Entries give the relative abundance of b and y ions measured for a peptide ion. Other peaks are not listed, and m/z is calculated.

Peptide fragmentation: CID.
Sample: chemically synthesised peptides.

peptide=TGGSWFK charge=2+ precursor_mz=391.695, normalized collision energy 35
147.113 | 9 "y1"; 159.076 | 35 "b2"; 216.098 | 6 "b3"; 284.150 | 6 "y4 2+"; 294.181 | 11 "y2"; 303.130 | 5 "b4"
312.661 | 3 "y5 2+"; 341.171 | 4 "y6 2+"; 480.261 | 10 "y3"; 489.209 | 11 "b5"; 567.293 | 21 "y4"; 624.314 | 100 "y5"
636.278 | 4 "b6"; 681.336 | 49 "y6"

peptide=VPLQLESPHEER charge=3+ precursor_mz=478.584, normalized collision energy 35
175.119 | 8 "y1"; 197.128 | 11 "b2"; 217.106 | 1 "y3 2+"; 285.635 | 21 "y4 2+"; 304.162 | 5 "y2"; 310.213 | 5 "b3"
334.162 | 15 "y5 2+"; 377.678 | 31 "y6 2+"; 433.204 | 24 "y3"; 438.271 | 6 "b4"; 442.199 | 12 "y7 2+"; 498.741 | 32 "y8 2+"
501.274 | 6 "b9 2+"; 551.355 | 4 "b5"; 562.770 | 26 "y9 2+"; 565.796 | 3 "b10 2+"; 570.263 | 7 "y4"; 619.312 | 100 "y10 2+"
630.317 | 23 "b11 2+"; 667.839 | 58 "y11 2+"; 680.398 | 9 "b6"; 754.348 | 12 "y6"; 767.430 | 2 "b7"; 864.483 | 1 "b8"
883.390 | 8 "y7"; 996.474 | 9 "y8"; 1001.541 | 1 "b9"; 1124.533 | 1 "y9"

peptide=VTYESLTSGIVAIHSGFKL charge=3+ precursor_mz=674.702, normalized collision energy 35
201.123 | 8 "b2"; 204.136 | 1 "y3 2+"; 260.197 | 2 "y2"; 276.163 | 2 "y5 2+"; 344.692 | 2 "y6 2+"; 364.187 | 2 "b3"
401.235 | 2 "y7 2+"; 407.265 | 1 "y3"; 436.753 | 3 "y8 2+"; 464.287 | 3 "y4"; 486.287 | 3 "y9 2+"; 493.229 | 9 "b4"
551.319 | 8 "y5"; 571.340 | 12 "y11 2+"; 580.261 | 5 "b5"; 614.856 | 18 "y12 2+"; 665.380 | 35 "y13 2+"; 688.378 | 5 "y6"
693.345 | 2 "b6"; 721.922 | 13 "y14 2+"; 736.393 | 2 "b14 2+"; 765.438 | 100 "y15 2+"; 794.393 | 3 "b7"; 801.462 | 4 "y7"
808.420 | 1 "b16 2+"; 829.959 | 89 "y16 2+"; 872.499 | 8 "y8"; 881.425 | 2 "b8"; 946.002 | 4 "b18 2+"; 962.015 | 64 "y18 2+"
971.567 | 4 "y9"; 1051.531 | 1 "b10"; 1084.651 | 1 "y10"; 1141.673 | 1 "y11"; 1150.599 | 1 "b11"; 1221.636 | 1 "b12"
1228.705 | 1 "y12"; 1329.753 | 1 "y13"; 1471.779 | 1 "b14"

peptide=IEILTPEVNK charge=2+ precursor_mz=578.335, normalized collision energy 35
243.134 | 62 "b2"; 261.156 | 4 "y2"; 293.663 | 1 "y5 2+"; 344.187 | 1 "y6 2+"; 356.218 | 45 "b3"; 360.224 | 3 "y3"
400.729 | 1 "y7 2+"; 457.271 | 20 "y8 2+"; 469.302 | 29 "b4"; 489.267 | 1 "y4"; 521.793 | 2 "y9 2+"; 586.320 | 69 "y5"
667.403 | 1 "b6"; 687.367 | 93 "y6"; 796.445 | 2 "b7"; 800.451 | 68 "y7"; 895.513 | 8 "b8"; 913.535 | 100 "y8"
1009.556 | 3 "b9"; 1042.578 | 4 "y9"

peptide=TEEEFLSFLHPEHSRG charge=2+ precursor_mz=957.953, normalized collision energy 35
319.172 | 1 "y3"; 360.140 | 3 "b3"; 456.231 | 14 "y4"; 489.183 | 2 "b4"; 540.273 | 6 "y9 2+"; 585.274 | 7 "y5"
617.293 | 1 "b10 2+"; 636.251 | 6 "b5"; 640.331 | 16 "y11 2+"; 682.327 | 100 "y6"; 713.865 | 25 "y12 2+"; 730.341 | 5 "b12 2+"
749.335 | 5 "b6"; 778.386 | 7 "y13 2+"; 819.386 | 46 "y7"; 836.367 | 8 "b7"; 842.386 | 40 "b14 2+"; 842.908 | 40 "y14 2+"
907.429 | 13 "y15 2+"; 920.437 | 10 "b15 2+"; 932.470 | 44 "y8"; 983.436 | 8 "b8"; 1079.538 | 22 "y9"; 1096.520 | 6 "b9"
1166.570 | 43 "y10"; 1233.579 | 53 "b10"; 1279.654 | 10 "y11"; 1426.723 | 9 "y12"; 1459.674 | 2 "b12"; 1596.733 | 2 "b13"
1683.765 | 1 "b14"

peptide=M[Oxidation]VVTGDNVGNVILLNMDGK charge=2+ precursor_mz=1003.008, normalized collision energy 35
319.161 | 5 "y3"; 346.180 | 13 "b3"; 447.227 | 5 "b4"; 450.202 | 10 "y4"; 501.786 | 1 "y9 2+"; 504.249 | 2 "b5"
564.245 | 71 "y5"; 587.318 | 3 "y11 2+"; 619.276 | 7 "b6"; 677.329 | 56 "y6"; 693.874 | 2 "y13 2+"; 733.319 | 8 "b7"
751.388 | 3 "y14 2+"; 790.413 | 100 "y7"; 830.422 | 12 "y16 2+"; 832.387 | 42 "b8"; 879.956 | 28 "y17 2+"; 889.408 | 8 "b9"
903.497 | 59 "y8"; 1102.520 | 27 "b11"; 1116.608 | 9 "y10"; 1173.630 | 76 "y11"; 1215.604 | 36 "b12"; 1272.698 | 14 "y12"
1328.688 | 21 "b13"; 1386.741 | 13 "y13"; 1441.772 | 34 "b14"; 1501.768 | 8 "y14"; 1555.815 | 8 "b15"; 1558.789 | 24 "y15"
1659.837 | 36 "y16"; 1686.855 | 3 "b16"; 1758.906 | 7 "y17"; 1801.882 | 5 "b17"; 1857.974 | 1 "y18"; 1858.904 | 2 "b18"